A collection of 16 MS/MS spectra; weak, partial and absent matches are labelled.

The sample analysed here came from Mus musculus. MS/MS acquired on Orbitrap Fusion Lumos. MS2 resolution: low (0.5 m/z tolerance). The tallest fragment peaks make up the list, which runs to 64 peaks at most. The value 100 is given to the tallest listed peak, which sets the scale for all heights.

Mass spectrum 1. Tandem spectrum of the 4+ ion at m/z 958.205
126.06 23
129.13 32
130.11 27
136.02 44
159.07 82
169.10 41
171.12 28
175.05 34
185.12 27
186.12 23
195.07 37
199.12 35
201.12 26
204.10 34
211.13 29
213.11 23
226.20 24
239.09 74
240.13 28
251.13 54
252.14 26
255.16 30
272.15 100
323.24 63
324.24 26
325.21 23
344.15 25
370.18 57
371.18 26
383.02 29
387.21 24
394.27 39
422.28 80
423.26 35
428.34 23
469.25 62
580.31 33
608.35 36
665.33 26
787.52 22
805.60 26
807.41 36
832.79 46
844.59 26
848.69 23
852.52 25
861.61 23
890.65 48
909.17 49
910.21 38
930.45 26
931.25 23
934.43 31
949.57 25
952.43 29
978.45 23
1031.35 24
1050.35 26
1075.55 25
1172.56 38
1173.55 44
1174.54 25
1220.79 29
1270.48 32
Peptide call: unknown

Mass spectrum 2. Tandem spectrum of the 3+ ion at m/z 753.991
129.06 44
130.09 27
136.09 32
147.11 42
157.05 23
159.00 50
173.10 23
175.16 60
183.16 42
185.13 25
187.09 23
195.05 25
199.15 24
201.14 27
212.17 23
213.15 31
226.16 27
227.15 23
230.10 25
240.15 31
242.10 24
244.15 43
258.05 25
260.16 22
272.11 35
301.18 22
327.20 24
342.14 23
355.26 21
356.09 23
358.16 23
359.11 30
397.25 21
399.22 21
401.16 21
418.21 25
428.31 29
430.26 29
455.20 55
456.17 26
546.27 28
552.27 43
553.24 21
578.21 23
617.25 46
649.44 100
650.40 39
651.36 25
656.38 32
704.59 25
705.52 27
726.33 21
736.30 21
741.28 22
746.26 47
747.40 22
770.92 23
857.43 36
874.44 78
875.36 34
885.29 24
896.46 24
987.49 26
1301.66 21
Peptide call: unidentified

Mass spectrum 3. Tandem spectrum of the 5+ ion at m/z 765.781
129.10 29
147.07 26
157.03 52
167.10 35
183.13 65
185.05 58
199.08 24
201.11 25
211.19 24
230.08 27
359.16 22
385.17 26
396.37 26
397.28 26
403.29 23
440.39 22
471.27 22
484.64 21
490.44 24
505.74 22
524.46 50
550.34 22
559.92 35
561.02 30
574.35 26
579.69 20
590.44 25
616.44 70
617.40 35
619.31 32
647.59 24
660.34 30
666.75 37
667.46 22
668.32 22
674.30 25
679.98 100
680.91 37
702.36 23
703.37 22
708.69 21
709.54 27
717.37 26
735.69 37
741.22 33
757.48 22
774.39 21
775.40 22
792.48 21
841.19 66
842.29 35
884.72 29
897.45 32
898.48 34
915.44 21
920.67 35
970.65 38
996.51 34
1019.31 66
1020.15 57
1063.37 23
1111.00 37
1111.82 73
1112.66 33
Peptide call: IAKT(ph)PS(ph)PPEEPSPLPSPTASPNHTLAPASPAPVRPR (high, 85%); IAKTPS(ph)PPEEPS(ph)PLPSPTASPNHTLAPASPAPVRPR (very low, 10%)
Localization is not certain.
Formula: C163H264N46O56P2 | Species: Mus musculus
Identified fragments (best match):
ion	m/z
y7+	792.48
y8++	440.39
y10++	524.46
y11++	559.92
y12++	616.44
y16++	841.19
y17++	884.72
y19++	970.65
y19+++	647.59
y20++	1019.31
y20+++	679.98
y22++	1111.00
b2+	185.05
y7-H2O+	774.39
y7-NH3+	775.40
b2-H2O+	167.10
b4-H3PO4+	396.37
b5-NH3+	574.35
b6-H3PO4+	660.34
b7-H3PO4+	757.48
b9-H2O+	1063.37
y22+++ or b6-NH3+	741.22

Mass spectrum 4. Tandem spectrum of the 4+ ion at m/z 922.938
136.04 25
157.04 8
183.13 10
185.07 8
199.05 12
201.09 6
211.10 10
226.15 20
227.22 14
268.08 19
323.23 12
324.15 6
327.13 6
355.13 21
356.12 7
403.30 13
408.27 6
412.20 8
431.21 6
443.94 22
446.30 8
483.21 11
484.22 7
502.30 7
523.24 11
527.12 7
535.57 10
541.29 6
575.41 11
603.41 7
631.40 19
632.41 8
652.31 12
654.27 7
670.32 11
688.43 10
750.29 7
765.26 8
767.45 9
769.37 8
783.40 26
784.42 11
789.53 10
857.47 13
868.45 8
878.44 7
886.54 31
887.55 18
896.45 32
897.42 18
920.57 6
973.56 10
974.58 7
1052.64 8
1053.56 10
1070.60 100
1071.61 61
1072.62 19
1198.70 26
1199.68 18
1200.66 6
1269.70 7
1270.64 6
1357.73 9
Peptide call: no reliable match

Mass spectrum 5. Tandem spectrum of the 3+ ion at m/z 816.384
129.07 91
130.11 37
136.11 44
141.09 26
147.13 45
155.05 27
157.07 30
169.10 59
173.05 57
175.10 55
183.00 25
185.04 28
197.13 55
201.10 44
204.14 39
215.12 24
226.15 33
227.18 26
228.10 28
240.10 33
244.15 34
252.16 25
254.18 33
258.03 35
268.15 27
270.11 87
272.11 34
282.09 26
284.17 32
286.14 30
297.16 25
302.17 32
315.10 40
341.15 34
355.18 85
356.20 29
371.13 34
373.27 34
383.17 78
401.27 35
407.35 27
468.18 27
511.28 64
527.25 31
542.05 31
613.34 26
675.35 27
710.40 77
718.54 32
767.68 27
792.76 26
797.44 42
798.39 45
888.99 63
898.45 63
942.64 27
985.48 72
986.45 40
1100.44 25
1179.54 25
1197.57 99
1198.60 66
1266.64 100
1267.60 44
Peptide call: unassigned

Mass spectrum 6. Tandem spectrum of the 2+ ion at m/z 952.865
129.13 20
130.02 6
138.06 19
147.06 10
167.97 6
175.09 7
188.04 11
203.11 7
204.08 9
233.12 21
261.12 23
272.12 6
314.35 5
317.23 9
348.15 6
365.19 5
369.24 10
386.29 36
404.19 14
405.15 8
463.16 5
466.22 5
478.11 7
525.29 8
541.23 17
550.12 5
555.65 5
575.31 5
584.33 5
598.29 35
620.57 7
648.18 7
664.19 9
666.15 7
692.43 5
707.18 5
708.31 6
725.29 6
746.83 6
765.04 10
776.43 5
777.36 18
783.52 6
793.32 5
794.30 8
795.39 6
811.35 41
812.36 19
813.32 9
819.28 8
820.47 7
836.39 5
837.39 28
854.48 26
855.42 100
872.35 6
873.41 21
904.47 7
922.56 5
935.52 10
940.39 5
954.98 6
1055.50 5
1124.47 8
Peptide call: MESDSDSDKSS(ph)DHSGLK (low, 60%); MESDSDSDKS(ph)SDHSGLK (very low, 35%)
Localization is not certain.
Species: Mus musculus
Identified fragments (best match):
ion	m/z
y1+	147.06
y3+	317.23
y4+	404.19
y5+	541.23
b2+	261.12
b3+	348.15
b4+	463.16
b5+	550.12
y1-H2O+	129.13
y4-H2O+	386.29
y7-H3PO4+	725.29
y9-H3PO4+	940.39
y10-H3PO4+	1055.50
b6-NH3+	648.18
a2+	233.12

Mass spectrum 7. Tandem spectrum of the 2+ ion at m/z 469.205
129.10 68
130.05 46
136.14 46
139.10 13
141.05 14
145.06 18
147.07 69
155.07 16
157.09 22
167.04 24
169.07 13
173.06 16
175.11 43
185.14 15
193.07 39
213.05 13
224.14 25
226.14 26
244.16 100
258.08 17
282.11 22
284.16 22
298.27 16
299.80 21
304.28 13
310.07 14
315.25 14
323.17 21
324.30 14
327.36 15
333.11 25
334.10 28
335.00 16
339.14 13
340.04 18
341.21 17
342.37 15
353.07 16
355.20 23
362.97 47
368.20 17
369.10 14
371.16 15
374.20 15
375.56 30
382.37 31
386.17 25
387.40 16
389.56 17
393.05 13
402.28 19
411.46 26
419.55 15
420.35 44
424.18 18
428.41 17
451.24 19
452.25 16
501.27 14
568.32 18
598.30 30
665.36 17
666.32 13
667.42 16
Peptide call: ATS(ph)PDAAPK (high, 95%)
Formula: C36H61N10O17P | Species: Mus musculus
Identified fragments:
ion	m/z
y1+	147.07
y2+	244.16
y3+	315.25
y4+	386.17
y5+	501.27
y6+	598.30
b2+	173.06
b3+	340.04
y1-H2O+	129.10
y2-H2O+	226.14
y7-H3PO4+	667.42
b2-H2O+	155.07
b4-H3PO4+	339.14
a2+	145.06
precursor-H3PO4++	420.35

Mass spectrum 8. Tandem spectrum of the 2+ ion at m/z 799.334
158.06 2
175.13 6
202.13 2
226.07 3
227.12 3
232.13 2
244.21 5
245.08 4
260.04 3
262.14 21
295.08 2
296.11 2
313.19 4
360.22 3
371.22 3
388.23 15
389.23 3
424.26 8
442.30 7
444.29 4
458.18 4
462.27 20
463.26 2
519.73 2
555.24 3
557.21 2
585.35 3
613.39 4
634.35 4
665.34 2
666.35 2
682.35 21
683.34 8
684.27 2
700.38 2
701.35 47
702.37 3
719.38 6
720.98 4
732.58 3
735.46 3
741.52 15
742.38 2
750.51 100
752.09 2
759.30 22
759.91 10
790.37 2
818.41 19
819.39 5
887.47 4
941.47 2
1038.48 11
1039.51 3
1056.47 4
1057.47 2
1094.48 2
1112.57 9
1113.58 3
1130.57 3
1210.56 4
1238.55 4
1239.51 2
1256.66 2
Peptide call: SGSRPQS(ph)PSGDAESR (high, 95%)
Formula: C58H97N22O29P | Species: Mus musculus
Identified fragments:
ion	m/z
y1+	175.13
y2+	262.14
y4+	462.27
y6+	634.35
y8+	818.41
y11+	1210.56
b3+	232.13
b4+	388.23
b6+	613.39
y1-NH3+	158.06
y2-H2O+	244.21
y9-H3PO4+	887.47
y11-H3PO4+	1112.57
b4-NH3+	371.22
b7-H3PO4+	682.35
b11-H3PO4+	1038.48
b11-H3PO4++	519.73
b12-H3PO4++	555.24
b13-H3PO4+	1238.55
a4+	360.22
a6+	585.35
precursor-H3PO4++	750.51
precursor-H2O++	790.37
b4+ isotope	389.23
y4+ isotope	463.26
b7-H3PO4+ isotope	683.34
y8+ isotope	819.39
b11-H3PO4+ isotope	1039.51
b13-H3PO4+ isotope	1239.51

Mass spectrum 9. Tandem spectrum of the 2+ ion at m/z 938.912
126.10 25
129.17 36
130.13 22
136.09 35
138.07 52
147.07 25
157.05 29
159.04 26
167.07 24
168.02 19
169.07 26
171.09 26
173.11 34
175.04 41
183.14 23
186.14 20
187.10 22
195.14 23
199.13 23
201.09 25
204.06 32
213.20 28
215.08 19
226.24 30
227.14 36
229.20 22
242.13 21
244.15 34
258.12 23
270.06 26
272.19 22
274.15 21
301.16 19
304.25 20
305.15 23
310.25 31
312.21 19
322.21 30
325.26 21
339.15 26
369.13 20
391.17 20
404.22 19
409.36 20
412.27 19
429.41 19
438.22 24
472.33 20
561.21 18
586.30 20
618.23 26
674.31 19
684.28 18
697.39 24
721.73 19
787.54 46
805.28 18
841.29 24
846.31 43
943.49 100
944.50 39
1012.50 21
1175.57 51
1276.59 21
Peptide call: SSSGLATYS(ph)PPMGAVSER (high, 85%); SSSGLAT(ph)YSPPMGAVSER (very low, 10%)
Localization is not certain.
Formula: C75H122N21O31PS | Species: Mus musculus
Identified fragments (best match):
ion	m/z
y3+	391.17
y5+	561.21
y6+	618.23
y8+	846.31
y9+	943.49
y9++	472.33
y10-H3PO4+	1012.50
y11-H3PO4+	1175.57
y12-H3PO4+	1276.59
y13-H3PO4++	674.31
b7-H2O+	586.30
a2+	147.07
a5+	404.22
y1-H2O+ or b2-H2O+	157.05
y1+ or b2+	175.04
immonium Y	136.09
y9+ isotope	944.50

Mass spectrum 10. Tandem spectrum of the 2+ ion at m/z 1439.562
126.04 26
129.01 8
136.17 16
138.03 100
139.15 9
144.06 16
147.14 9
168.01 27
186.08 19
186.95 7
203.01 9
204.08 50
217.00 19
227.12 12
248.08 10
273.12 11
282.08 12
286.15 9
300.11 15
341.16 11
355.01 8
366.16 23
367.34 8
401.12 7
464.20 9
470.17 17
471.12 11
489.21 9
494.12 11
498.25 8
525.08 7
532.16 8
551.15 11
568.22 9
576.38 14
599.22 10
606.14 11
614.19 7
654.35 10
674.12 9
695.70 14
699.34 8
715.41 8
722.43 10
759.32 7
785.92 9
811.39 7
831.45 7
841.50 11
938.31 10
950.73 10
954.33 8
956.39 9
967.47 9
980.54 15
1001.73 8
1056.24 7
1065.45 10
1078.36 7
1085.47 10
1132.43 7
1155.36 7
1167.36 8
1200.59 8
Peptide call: no reliable match

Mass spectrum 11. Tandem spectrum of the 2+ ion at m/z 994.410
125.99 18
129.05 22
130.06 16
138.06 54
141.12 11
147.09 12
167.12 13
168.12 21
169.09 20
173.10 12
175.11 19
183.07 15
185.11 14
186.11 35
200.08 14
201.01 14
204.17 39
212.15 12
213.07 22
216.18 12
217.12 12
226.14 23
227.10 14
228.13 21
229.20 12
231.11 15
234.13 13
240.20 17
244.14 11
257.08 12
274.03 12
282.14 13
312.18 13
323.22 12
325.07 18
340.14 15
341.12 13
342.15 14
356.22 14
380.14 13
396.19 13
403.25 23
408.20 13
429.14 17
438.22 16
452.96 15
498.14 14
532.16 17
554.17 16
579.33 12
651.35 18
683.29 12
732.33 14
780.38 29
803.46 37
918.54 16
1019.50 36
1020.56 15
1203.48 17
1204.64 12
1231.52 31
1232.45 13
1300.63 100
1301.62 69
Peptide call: GSGTES(ph)APSDTDASLEVER (low, 45%); GSGTESAPS(ph)DTDASLEVER (very low, 30%); GSGT(ph)ESAPSDTDASLEVER (very low, 10%)
Localization is not certain.
Species: Mus musculus
Identified fragments (best match):
ion	m/z
y1+	175.11
y3+	403.25
y4+	532.16
y6+	732.33
y7+	803.46
y8+	918.54
y9+	1019.50
y12-H2O+	1300.63
y9+ isotope	1020.56
y12-H2O+ isotope	1301.62

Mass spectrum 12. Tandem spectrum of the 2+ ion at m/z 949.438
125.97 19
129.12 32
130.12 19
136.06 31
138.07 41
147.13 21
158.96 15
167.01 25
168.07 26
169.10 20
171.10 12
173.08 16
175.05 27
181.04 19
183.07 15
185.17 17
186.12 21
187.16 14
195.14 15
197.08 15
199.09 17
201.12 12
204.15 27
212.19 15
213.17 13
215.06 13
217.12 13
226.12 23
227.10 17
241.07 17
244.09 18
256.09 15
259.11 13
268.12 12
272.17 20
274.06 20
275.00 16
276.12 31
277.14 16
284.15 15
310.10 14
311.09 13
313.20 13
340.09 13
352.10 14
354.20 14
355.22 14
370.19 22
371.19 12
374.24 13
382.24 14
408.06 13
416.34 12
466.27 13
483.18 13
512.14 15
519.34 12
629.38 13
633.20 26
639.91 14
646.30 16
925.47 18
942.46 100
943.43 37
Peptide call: none found

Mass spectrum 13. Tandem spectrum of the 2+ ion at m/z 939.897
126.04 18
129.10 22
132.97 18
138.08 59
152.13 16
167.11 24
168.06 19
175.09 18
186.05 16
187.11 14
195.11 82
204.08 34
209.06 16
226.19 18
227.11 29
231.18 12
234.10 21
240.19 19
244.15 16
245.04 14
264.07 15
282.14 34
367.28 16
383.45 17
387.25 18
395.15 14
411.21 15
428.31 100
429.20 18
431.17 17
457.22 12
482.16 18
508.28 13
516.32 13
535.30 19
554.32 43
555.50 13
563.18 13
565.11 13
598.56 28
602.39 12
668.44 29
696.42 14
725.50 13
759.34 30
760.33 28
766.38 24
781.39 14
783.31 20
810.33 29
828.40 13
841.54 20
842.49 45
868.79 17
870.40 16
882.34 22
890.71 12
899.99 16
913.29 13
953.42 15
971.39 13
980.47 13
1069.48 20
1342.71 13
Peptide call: HGSLSADDSTPDTS(ph)PGVR (high, 90%); HGSLSADDSTPDT(ph)SPGVR (very low, 5%)
Localization is not certain.
Formula: C72H116N23O34P | Species: Mus musculus
Identified fragments (best match):
ion	m/z
y1+	175.09
y4+	428.31
y6+	696.42
b2+	195.11
b3+	282.14
b4+	395.15
b5+	482.16
b7+	668.44
b8+	783.31
b9+	870.40
b10+	971.39
y4-NH3+	411.21
b3-H2O+	264.07
b6-H2O+	535.30
b10-H2O+	953.42
a2+	167.11
a4+	367.28
y4+ isotope	429.20

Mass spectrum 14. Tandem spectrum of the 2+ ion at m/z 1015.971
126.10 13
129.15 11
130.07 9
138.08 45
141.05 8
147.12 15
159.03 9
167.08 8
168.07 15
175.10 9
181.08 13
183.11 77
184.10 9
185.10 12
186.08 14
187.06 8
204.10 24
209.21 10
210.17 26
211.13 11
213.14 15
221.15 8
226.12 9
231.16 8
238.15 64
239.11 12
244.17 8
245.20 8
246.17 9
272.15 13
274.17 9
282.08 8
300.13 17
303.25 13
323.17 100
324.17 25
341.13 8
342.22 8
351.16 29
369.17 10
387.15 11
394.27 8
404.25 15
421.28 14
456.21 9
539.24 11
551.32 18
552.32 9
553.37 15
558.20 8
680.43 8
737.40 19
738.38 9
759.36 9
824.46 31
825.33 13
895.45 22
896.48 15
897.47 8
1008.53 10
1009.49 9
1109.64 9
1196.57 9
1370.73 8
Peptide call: GT(ph)PIPDSSSTLASGEFTGVK (very low, 35%); GTPIPDS(ph)SSTLASGEFTGVK (very low, 25%); GTPIPDSS(ph)STLASGEFTGVK (very low, 20%); GTPIPDSSS(ph)TLASGEFTGVK (very low, 10%)
Localization is not certain.
Species: Mus musculus
Identified fragments (best match):
ion	m/z
y1+	147.12
y2+	246.17
y3+	303.25
y4+	404.25
y5+	551.32
y6+	680.43
y8+	824.46
y9+	895.45
y10+	1008.53
y11+	1109.64
y14+	1370.73
y1-H2O+	129.15
b2-H3PO4+	141.05
b3-H3PO4+	238.15
b4-H3PO4+	351.16
a4+	421.28
y7+ or b8-H3PO4+	737.40
y12+ or b13-H3PO4+	1196.57
y8+ isotope	825.33
y9+ isotope	896.48

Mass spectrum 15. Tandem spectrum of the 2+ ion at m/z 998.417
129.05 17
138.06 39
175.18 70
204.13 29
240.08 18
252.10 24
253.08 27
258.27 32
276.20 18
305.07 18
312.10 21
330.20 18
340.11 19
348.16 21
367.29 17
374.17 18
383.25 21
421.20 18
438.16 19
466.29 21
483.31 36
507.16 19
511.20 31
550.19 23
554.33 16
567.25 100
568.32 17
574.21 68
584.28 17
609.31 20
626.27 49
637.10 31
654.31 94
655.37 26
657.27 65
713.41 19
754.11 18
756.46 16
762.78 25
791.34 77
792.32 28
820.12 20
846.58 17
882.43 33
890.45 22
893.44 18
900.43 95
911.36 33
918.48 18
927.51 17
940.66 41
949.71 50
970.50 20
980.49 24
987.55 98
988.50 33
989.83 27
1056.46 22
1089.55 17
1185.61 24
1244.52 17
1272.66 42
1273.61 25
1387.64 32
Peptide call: STANHDSES(ph)PVHSPSAHR (high, 90%); STANHDS(ph)ESPVHSPSAHR (very low, 5%)
Localization is not certain.
Formula: C77H119N28O33P | Species: Mus musculus
Identified fragments (best match):
ion	m/z
y1+	175.18
y2+	312.10
y3+	383.25
y5+	567.25
y6+	654.31
y7+	791.34
y8+	890.45
y9+	987.55
b4+	374.17
b5+	511.20
b6+	626.27
b7+	713.41
y5-NH3+	550.19
y9-NH3+	970.50
y10-H3PO4+	1056.46
y11-H3PO4+	1185.61
y12-H3PO4+	1272.66
y13-H3PO4+	1387.64
b6-NH3+	609.31
b9-H3PO4+	911.36
b11-H3PO4++	554.33
b12-H3PO4+	1244.52
precursor-H3PO4++	949.71
y5+ isotope	568.32
y6+ isotope	655.37
y7+ isotope	792.32
y9+ isotope	988.50
y12-H3PO4+ isotope	1273.61

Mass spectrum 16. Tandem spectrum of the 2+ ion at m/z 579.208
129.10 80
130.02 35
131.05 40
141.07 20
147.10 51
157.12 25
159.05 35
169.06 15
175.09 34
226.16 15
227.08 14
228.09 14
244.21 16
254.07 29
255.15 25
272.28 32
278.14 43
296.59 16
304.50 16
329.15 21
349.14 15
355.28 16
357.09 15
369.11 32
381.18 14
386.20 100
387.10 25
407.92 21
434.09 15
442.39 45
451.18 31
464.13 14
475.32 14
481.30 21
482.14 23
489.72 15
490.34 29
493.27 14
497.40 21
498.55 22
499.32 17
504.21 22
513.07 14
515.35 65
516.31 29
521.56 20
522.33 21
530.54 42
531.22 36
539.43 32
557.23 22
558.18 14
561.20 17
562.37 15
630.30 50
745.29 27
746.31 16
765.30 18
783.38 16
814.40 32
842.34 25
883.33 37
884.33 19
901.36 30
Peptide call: ASSS(ph)DDEGGPR (moderate, 75%); ASS(ph)SDDEGGPR (very low, 20%)
Localization is not certain.
Species: Mus musculus
Identified fragments (best match):
ion	m/z
y1+	175.09
y2+	272.28
y3+	329.15
y4+	386.20
y5+	515.35
y6+	630.30
y7+	745.29
b2+	159.05
y1-H2O+	157.12
y2-H2O+	254.07
y8-H3PO4+	814.40
y9-H3PO4+	901.36
y9-H3PO4++	451.18
b2-H2O+	141.07
b3-H2O+	228.09
a2+	131.05
precursor-H3PO4++	530.54
y4+ isotope	387.10
y5+ isotope	516.31
y7+ isotope	746.31